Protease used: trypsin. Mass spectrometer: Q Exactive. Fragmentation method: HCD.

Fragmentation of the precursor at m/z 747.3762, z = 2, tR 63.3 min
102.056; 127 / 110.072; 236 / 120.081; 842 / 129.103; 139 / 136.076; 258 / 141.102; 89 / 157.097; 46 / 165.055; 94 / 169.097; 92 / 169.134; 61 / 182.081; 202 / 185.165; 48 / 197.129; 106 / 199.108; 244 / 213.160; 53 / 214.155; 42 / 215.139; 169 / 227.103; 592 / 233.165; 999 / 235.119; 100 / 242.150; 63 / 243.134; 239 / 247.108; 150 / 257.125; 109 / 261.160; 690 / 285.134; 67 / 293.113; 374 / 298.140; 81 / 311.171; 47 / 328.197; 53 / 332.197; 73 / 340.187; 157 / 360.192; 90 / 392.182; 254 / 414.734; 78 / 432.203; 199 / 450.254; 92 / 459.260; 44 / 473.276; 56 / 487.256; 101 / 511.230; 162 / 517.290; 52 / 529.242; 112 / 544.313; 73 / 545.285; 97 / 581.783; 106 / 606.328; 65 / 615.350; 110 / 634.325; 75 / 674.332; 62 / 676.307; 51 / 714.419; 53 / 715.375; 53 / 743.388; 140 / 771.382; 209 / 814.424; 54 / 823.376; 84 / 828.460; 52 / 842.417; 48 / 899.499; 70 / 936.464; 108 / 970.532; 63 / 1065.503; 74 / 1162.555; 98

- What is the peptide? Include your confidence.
  FLAPEIFFHPEF (firm, 99%)

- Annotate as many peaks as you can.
  392.182 is y3+ +PEF, 529.242 is y4+ +H, 676.307 is y5+ +F, 823.376 is y6+ +F, 936.464 is y7+ +I, 1065.503 is y8+ +E, 1162.555 is y9+ +P, 581.783 is y9++, 261.160 is b2+ +FL, 332.197 is b3+ +A, 511.230 is y4-H2O+, 233.165 is a2+, 141.102 is internal-AP-CO, 169.097 is internal-AP, 199.108 is internal-PE-CO, 215.139 is internal-EI-CO, 227.103 is internal-PE, 235.119 is internal-HP, 243.134 is internal-EI, 285.134 is internal-FH, 298.140 is internal-APE, 340.187 is internal-PEI, 432.203 is internal-FFH, 487.256 is internal-PEIF, 545.285 is internal-IFFH, 634.325 is internal-PEIFF, 771.382 is internal-PEIFFH, 102.056 is Imm-E, 110.072 is Imm-H, 120.081 is Imm-F

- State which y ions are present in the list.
  y3, y4, y5, y6, y7, y8 and y9.